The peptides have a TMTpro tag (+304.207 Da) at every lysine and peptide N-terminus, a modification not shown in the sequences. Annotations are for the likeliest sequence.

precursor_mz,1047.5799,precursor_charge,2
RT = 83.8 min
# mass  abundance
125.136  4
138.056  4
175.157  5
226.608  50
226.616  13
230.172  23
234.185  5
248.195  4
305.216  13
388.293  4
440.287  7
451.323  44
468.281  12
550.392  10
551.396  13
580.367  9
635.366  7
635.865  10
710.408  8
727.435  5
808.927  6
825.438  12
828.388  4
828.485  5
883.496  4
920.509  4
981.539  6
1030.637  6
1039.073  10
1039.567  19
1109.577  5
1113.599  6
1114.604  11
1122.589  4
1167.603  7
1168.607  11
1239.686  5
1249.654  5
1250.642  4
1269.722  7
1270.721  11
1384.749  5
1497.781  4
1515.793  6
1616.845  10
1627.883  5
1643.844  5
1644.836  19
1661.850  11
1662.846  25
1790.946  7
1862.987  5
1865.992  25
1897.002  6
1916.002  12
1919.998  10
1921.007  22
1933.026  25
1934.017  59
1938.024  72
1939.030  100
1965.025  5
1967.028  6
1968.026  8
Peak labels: 451.32 y1 | 580.37 y2 | 727.44 y3 | 828.49 y4 | 1269.72 y8 | 635.37 y8(2+) | 1384.75 y9 | 468.28 b1 | 710.41 b3 | 825.44 b4 | 981.54 b5 | 1167.60 b7 | 1643.84 b11 | 1039.57 y6-NH3 | 1249.65 b8-NH3 | 440.29 a1 | 1039.07 prec-NH3(2+) | 305.22 whole tag | 635.87 y8(2+) iso1
Assignment: YLEDRGEVTFEK [very strong, 99%]
Molecular formula: C82[13C]14H150N18[15N]4O29
Monoisotopic mass: 2093.1290 Da
Mass error: +7.7 ppm
Matched intensity: 23%
Protein: Beta-adrenergic receptor kinase 1 (Grk2, Q99MK8)
Neutral mass: 2093.145 Da
Stretches of unproven order: L2-E3, G6-E7

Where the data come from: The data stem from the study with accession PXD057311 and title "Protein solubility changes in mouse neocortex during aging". The sample is from Mus musculus. Conditions of this sample: run type: fraction series; material: neocortex; fraction: basic pH fraction 64. For digestion, trypsin was used. Fragmentation by HCD; spectra measured on Orbitrap Exploris 480.